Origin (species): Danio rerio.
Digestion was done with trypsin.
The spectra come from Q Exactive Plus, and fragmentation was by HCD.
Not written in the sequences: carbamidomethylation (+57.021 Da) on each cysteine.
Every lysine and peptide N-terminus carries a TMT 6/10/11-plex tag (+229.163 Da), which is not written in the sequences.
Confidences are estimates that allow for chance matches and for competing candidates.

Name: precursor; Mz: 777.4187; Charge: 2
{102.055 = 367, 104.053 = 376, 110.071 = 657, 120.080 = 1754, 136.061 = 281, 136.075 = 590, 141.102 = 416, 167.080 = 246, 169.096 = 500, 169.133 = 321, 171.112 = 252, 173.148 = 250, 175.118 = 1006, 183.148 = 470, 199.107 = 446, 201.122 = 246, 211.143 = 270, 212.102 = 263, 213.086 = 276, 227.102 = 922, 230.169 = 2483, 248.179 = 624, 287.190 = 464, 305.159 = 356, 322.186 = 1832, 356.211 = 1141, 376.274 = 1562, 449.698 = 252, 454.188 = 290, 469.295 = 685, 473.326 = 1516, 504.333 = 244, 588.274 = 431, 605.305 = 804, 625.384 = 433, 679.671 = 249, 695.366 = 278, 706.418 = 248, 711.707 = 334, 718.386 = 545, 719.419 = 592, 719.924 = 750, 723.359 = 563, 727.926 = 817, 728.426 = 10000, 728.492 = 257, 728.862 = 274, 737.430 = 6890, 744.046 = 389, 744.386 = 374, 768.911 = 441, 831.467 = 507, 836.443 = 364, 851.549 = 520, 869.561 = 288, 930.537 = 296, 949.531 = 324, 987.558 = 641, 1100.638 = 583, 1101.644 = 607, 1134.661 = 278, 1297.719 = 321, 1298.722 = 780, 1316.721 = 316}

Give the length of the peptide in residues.
Residue count: 12.

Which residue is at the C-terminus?
R (arginine).

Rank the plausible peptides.
GS[+79.9663]LGVLLGPEFR (confidence 99%)

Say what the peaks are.
175.12 -> y1, 322.19 -> y2, 605.31 -> y5, 718.39 -> y6, 831.47 -> y7, 930.54 -> y8, 987.56 -> y9, 1100.64 -> y10, 287.19 -> b1, 454.19 -> b2, 723.36 -> b5, 836.44 -> b6, 949.53 -> b7, 305.16 -> y2-NH3, 588.27 -> y5-NH3, 356.21 -> b2-H3PO4, 469.30 -> b3-H3PO4, 625.38 -> b5-H3PO4, 851.55 -> b7-H3PO4, 1134.66 -> b10-H3PO4, 695.37 -> a5, 728.43 -> parent-H3PO4++, 171.11 -> int LG, 199.11 -> int PE-CO, 227.10 -> int PE, 102.06 -> imm E, 120.08 -> imm F, 230.17 -> tag ion, 1101.64 -> y10 iso1